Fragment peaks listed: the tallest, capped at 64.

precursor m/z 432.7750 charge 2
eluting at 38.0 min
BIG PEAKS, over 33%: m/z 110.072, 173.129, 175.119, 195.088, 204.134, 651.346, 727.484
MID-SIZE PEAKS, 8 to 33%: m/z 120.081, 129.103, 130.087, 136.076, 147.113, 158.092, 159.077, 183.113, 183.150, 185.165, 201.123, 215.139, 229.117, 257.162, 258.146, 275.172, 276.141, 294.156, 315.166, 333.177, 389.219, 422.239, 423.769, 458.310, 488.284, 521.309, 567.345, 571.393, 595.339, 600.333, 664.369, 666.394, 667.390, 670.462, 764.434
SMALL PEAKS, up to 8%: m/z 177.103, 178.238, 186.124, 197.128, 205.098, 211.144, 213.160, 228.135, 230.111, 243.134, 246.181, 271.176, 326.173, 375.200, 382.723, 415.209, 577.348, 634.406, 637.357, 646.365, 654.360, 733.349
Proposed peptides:
#1 HGVLGILR | 99%
Mods: none
Chemical formula: C39H69N13O9
Monoisotopic mass: 863.5341 Da
Intensity explained: 32%
Observed mass: 863.535 Da
Interpreted peaks:
- y7, 727.484
- Imm-H, 110.072
- y1, 175.119
- b2, 195.088
- y6, 670.462
- y5, 571.393
- y4, 458.310
- b3, 294.156
- y1-NH3, 158.092
- precursor-H2O 2+, 423.769
- b6, 577.348
- y2-NH3, 271.176

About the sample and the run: This sample is of Moorella thermoacetica ATCC 39073 origin. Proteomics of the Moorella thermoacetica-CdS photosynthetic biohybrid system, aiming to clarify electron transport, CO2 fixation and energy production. Sample details: strain: ATCC 39073. The protease here was trypsin. The mass spectrometer used was Orbitrap Fusion Lumos, with HCD as the fragmentation method.